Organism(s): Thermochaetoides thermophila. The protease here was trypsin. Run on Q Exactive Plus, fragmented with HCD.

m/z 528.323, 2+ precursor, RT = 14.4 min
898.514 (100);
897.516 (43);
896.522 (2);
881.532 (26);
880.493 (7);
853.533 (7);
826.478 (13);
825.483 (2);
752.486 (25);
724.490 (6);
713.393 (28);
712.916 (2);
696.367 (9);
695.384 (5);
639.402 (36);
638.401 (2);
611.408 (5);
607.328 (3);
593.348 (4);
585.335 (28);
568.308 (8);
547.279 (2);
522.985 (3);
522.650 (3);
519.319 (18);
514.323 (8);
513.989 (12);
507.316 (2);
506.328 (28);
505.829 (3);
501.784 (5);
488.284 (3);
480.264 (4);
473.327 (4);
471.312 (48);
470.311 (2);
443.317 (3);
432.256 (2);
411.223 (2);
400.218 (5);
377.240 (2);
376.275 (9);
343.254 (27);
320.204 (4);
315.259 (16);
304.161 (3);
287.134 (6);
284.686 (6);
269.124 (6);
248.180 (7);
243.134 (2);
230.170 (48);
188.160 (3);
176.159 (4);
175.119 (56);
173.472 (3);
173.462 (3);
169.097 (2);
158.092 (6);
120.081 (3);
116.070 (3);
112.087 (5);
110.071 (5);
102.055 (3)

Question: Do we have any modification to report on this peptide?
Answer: Yes, this peptide carries a TMT 6/10/11-plex tag on the N-terminus.

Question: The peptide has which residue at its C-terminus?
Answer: R = arginine.

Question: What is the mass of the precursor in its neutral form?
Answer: Result 1054.631 Da; calc: (m/z − 1.00728) × 2.

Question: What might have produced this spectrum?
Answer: {"(+229.16)-IQPALER": "near certain"}

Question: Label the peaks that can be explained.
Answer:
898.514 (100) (unknown);
897.516 (43) (unknown);
896.522 (2) (unknown);
881.532 (26) (b6);
880.493 (7) (unknown);
853.533 (7) (a6);
826.478 (13) (unknown);
825.483 (2) (unknown);
752.486 (25) (b5);
724.490 (6) (a5);
713.393 (28) (y6);
712.916 (2) (unknown);
696.367 (9) (y6-NH3);
695.384 (5) (y6-H2O);
639.402 (36) (b4);
638.401 (2) (unknown);
611.408 (5) (a4);
607.328 (3) (unknown);
593.348 (4) (unknown);
585.335 (28) (y5);
568.308 (8) (y5-NH3);
547.279 (2) (unknown);
522.985 (3) (unknown);
522.650 (3) (unknown);
519.319 (18) (p-H2O²⁺);
514.323 (8) (unknown);
513.989 (12) (unknown);
507.316 (2) (unknown);
506.328 (28) (unknown);
505.829 (3) (unknown);
501.784 (5) (unknown);
488.284 (3) (y4);
480.264 (4) (unknown);
473.327 (4) (unknown);
471.312 (48) (b2);
470.311 (2) (unknown);
443.317 (3) (a2);
432.256 (2) (unknown);
411.223 (2) (internal PALE);
400.218 (5) (y3-NH3);
377.240 (2) (unknown);
376.275 (9) (unknown);
343.254 (27) (b1);
320.204 (4) (unknown);
315.259 (16) (a1);
304.161 (3) (y2);
287.134 (6) (y2-NH3);
284.686 (6) (unknown);
269.124 (6) (unknown);
248.180 (7) (unknown);
243.134 (2) (internal LE);
230.170 (48) (cleaved tag);
188.160 (3) (unknown);
176.159 (4) (unknown);
175.119 (56) (y1);
173.472 (3) (unknown);
173.462 (3) (unknown);
169.097 (2) (internal PA);
158.092 (6) (y1-NH3);
120.081 (3) (unknown);
116.070 (3) (unknown);
112.087 (5) (imm R-NH3);
110.071 (5) (unknown);
102.055 (3) (imm E)

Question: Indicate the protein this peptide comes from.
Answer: Serine-threonine rich protein (CTHT_0037230, G0S7W5, Chaetomium thermophilum), residues 509 to 515.